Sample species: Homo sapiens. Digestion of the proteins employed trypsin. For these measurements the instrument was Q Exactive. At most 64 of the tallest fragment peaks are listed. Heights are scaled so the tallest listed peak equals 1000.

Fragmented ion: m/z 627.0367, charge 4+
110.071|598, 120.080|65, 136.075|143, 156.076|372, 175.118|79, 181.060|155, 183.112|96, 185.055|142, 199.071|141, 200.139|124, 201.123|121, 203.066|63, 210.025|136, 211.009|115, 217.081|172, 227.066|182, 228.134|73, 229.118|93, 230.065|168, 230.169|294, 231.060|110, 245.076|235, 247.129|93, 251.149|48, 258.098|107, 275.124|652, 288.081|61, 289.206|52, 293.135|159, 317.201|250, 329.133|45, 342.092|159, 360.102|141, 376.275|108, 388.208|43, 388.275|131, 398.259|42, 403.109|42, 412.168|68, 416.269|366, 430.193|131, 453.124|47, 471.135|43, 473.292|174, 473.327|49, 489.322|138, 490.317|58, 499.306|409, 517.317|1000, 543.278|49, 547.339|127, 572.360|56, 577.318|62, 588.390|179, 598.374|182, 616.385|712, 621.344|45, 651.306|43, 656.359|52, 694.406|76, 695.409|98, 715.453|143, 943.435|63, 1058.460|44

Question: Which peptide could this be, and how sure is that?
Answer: [+229.1629]-SVTVVEDDEDEDGDDLLHHH [99%]

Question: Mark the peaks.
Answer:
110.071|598 immonium H, 120.080|65 ?, 136.075|143 ?, 156.076|372 y1, 175.118|79 ?, 181.060|155 ?, 183.112|96 int VT-H2O, 185.055|142 ?, 199.071|141 ?, 200.139|124 ?, 201.123|121 int VT, 203.066|63 int DD-CO, 210.025|136 ?, 211.009|115 ?, 217.081|172 int ED-CO, 227.066|182 int ED-H2O, 228.134|73 ?, 229.118|93 int VE, 230.065|168 ?, 230.169|294 tag ion, 231.060|110 int DD, 245.076|235 int ED, 247.129|93 ?, 251.149|48 int LH, 258.098|107 ?, 275.124|652 y2-H2O, 288.081|61 int DGD, 289.206|52 a1, 293.135|159 y2, 317.201|250 b1, 329.133|45 ?, 342.092|159 int EDD-H2O, 360.102|141 int EDD, 376.275|108 ?, 388.208|43 int LHH, 388.275|131 a2, 398.259|42 b2-H2O, 403.109|42 int DGDD, 412.168|68 ?, 416.269|366 b2, 430.193|131 y3, 453.124|47 ?, 471.135|43 ?, 473.292|174 ?, 473.327|49 ?, 489.322|138 a3, 490.317|58 ?, 499.306|409 b3-H2O, 517.317|1000 b3, 543.278|49 y4, 547.339|127 ?, 572.360|56 ?, 577.318|62 ?, 588.390|179 a4, 598.374|182 b4-H2O, 616.385|712 b4, 621.344|45 ?, 651.306|43 ?, 656.359|52 y5, 694.406|76 ?, 695.409|98 ?, 715.453|143 b5, 943.435|63 y8, 1058.460|44 y9

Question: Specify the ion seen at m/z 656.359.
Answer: The ion at m/z 656.359 is y5, corresponding to the last 5 residues (LLHHH), charge 1+.

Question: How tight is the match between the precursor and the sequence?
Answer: The error is +1.4 ppm, given a calculated m/z of 627.0358.

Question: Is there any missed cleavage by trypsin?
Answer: The peptide contains none.